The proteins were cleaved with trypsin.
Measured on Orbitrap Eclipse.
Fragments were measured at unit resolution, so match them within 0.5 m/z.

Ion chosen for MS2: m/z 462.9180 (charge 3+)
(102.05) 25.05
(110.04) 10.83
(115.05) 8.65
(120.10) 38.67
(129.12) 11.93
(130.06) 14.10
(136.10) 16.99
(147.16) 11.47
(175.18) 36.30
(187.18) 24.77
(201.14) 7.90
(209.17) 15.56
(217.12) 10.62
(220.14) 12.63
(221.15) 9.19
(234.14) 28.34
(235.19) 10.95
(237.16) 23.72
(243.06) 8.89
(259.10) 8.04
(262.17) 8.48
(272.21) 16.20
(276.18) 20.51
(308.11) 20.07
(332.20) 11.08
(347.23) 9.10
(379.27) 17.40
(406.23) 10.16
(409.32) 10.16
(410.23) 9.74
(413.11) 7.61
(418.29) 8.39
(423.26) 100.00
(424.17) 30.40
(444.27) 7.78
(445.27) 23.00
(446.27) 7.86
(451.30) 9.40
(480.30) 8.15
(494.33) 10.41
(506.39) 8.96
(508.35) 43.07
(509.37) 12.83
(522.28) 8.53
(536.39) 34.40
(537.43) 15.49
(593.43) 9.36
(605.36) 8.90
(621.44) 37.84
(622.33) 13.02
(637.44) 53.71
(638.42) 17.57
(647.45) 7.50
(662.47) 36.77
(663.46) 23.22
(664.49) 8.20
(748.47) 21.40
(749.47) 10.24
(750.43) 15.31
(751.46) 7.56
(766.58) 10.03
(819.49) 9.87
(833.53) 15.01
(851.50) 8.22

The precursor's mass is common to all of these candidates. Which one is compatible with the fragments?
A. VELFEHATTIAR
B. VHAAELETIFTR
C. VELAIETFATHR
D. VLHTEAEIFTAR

B, peptide VHAAELETIFTR.

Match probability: 99%
Ions assigned: 423.26 [y3], 637.44 [y5], 508.35 [b5], 120.10 [imm. F], 621.44 [b6], 175.18 [y1], 536.39 [y4], 424.17 [y3 13C], 237.16 [b2], 276.18 [y2], 638.42 [y5 13C], 379.27 [b4], 209.17 [a2], 537.43 [y4 13C], 750.43 [b7], 622.33 [b6 13C], 509.37 [b5 13C], 110.04 [imm. H], 406.23 [y3-NH3], 766.58 [y6], 851.50 [b8], 480.30 [a5], 751.46 [b7 13C]